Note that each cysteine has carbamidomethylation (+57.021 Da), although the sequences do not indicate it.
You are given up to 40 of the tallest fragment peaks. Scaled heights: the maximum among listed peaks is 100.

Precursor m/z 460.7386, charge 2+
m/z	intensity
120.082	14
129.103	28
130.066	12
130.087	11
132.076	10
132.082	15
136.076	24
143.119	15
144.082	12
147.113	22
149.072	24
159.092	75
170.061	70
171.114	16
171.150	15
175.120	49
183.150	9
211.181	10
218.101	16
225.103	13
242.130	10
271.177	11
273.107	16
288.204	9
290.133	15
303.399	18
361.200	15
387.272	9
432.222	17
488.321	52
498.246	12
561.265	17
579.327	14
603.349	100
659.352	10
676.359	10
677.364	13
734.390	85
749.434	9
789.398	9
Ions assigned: {"y1": 175.120, "y2": 288.204, "y3": 387.272, "y4": 488.321, "y5": 603.349, "y6": 734.390, "y2-NH3": 271.177, "a2": 290.133, "imm(W)": 159.092}
Peptide: WMDTVIR
Confidence: 99%
Not ruled out: none
Modified residues: none; Formula: C41H65N11O11S; Calculated monoisotopic mass: 919.4586 Da; Precursor error: +4.4 ppm; Explained intensity: 44%; Measured neutral mass: 919.463 Da; Termini: one end was not made by the enzyme; Stretches of unproven order: none

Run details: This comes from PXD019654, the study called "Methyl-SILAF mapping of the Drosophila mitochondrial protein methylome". Species: Drosophila melanogaster. The enzyme used for digestion was trypsin. Fragment ions were generated by HCD.